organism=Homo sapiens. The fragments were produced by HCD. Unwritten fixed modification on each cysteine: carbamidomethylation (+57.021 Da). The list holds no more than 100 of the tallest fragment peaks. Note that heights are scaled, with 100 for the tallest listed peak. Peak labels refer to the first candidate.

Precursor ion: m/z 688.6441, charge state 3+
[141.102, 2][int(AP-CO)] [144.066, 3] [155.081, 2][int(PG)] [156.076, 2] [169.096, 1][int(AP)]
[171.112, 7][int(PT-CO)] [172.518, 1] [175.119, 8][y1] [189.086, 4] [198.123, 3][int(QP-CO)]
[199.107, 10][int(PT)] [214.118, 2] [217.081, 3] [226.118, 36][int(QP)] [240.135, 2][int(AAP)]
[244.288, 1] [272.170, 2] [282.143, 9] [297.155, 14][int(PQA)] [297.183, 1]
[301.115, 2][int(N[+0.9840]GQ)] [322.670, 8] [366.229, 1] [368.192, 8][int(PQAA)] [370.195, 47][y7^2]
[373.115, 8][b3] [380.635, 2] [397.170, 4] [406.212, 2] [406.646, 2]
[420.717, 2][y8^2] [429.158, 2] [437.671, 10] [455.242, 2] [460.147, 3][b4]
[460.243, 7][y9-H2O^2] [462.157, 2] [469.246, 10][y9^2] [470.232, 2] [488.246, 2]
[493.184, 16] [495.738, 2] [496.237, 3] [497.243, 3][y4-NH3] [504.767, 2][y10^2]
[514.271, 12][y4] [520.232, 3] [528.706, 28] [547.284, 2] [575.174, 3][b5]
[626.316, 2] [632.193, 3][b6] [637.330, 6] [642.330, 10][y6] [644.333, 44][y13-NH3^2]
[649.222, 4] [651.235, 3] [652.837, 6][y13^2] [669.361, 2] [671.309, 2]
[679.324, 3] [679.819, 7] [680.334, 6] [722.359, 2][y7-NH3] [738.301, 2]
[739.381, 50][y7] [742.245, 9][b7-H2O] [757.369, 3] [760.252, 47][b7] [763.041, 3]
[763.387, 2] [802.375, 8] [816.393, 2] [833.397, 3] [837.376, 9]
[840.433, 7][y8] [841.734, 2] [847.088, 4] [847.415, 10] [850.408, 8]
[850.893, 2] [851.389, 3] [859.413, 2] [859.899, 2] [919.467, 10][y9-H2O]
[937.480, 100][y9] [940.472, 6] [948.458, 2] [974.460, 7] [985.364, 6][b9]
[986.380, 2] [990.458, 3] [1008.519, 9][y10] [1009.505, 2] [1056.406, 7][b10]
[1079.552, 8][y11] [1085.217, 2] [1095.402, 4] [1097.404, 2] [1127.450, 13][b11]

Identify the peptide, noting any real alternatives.
  PDCSN[+0.9840]GQPQAAPTPGAPQNR	very high